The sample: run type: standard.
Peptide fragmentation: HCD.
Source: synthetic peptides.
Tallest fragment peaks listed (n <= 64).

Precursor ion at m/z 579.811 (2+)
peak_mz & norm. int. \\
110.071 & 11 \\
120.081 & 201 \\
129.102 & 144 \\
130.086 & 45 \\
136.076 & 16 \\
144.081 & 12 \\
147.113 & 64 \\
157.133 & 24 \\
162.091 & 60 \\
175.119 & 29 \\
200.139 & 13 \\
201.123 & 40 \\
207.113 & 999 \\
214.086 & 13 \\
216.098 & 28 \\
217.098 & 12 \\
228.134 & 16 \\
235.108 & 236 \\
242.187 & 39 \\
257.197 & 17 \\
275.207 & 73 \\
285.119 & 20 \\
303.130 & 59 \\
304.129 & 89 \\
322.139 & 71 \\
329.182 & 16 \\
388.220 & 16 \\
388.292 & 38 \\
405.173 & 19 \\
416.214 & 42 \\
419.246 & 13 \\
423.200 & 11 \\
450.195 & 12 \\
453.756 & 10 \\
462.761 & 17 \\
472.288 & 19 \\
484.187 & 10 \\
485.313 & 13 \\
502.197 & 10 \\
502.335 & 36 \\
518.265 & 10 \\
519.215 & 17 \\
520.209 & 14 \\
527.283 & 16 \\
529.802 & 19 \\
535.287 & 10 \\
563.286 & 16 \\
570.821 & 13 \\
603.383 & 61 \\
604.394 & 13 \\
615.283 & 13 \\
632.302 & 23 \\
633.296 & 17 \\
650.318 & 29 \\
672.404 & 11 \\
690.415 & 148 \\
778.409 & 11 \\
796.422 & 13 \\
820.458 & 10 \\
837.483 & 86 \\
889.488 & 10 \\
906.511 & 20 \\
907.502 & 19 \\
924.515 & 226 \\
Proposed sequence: SFSFSTNLKK
Chance of being right: 99%
Chemical formula: C53H83N13O16; Calculated mass: 1157.6081 Da; Intensity explained: 84%; Stretches of unproven order: S1-F2
Identified fragments: 147.113 (y1); 275.207 (y2); 388.292 (y3); 502.335 (y4); 603.383 (y5); 690.415 (y6); 837.483 (y7); 419.246 (y7++); 924.515 (y8); 462.761 (y8++); 235.108 (b2); 322.139 (b3); 129.102 (y1-H2O); 130.086 (y1-NH3); 257.197 (y2-H2O); 485.313 (y4-NH3); 672.404 (y6-H2O); 820.458 (y7-NH3); 906.511 (y8-H2O); 453.756 (y8-H2O++); 217.098 (b2-H2O); 304.129 (b3-H2O); 207.113 (a2); 200.139 (NL-CO internal); 216.098 (TN internal); 228.134 (NL internal); 242.187 (LK internal); 285.119 (STN-H2O internal); 303.130 (STN internal); 329.182 (TNL internal); 416.214 (STNL internal); 450.195 (FSTN internal); 120.081 (Imm-F)